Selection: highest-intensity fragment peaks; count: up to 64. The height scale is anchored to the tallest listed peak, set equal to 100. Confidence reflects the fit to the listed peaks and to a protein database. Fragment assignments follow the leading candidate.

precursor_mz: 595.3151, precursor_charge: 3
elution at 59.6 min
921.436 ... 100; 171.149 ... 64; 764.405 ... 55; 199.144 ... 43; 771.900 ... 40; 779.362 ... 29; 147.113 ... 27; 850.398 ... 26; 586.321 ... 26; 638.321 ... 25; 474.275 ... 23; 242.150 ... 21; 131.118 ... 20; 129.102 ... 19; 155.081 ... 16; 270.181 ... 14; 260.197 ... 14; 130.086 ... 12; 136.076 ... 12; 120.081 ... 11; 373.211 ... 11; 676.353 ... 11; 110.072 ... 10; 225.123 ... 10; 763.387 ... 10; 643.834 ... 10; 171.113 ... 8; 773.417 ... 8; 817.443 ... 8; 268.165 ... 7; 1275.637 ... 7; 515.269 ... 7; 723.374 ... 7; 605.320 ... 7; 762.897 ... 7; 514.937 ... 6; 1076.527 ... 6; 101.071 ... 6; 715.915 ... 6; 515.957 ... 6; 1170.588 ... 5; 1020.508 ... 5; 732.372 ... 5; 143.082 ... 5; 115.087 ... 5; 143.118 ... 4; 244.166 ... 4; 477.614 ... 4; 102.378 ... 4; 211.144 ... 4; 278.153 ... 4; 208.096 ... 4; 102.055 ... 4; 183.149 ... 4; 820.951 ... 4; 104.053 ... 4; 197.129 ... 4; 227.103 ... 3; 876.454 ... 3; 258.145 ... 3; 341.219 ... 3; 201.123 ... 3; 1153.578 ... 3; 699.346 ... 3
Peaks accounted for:
y_1 +K	147.113
y_3 +PE	373.211
y_12	1275.637
y_12(2+)	638.321
y_14(2+) +GL	723.374
y_15(2+) +P	771.900
y_15(3+)	514.937
b_2 +LQ	242.150
y_1-H2O	129.102
y_1-NH3	130.086
y_2-H2O	258.145
y_15-H2O(2+)	762.897
y_15-NH3(2+)	763.387
b_2-NH3	225.123
int(PGL)	268.165
Imm-Q	101.071
Imm-E	102.055
Imm-F	120.081
y_15(3+) isotope	515.269
Peptide call: LQPGLPEARFGSGTPEK
Confidence: 0.90
Modifications: none
Formula: C79H126N22O25
Bond coverage: 5 of 16
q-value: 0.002
Source protein: F-actin-uncapping protein LRRC16A (Carmil1, Q6EDY6)
Protein positions: 1216-1232
Protein's organism: Mus musculus
Measured neutral mass: 1782.923 Da

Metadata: Sample origin: Mus musculus. Conditions of this sample: strain: C57BL/10J; extract: SDS lysate, MED FASP LysC and trypsin digest. Digestion was done with trypsin. Recorded with HCD fragmentation (instrument: Q Exactive HF).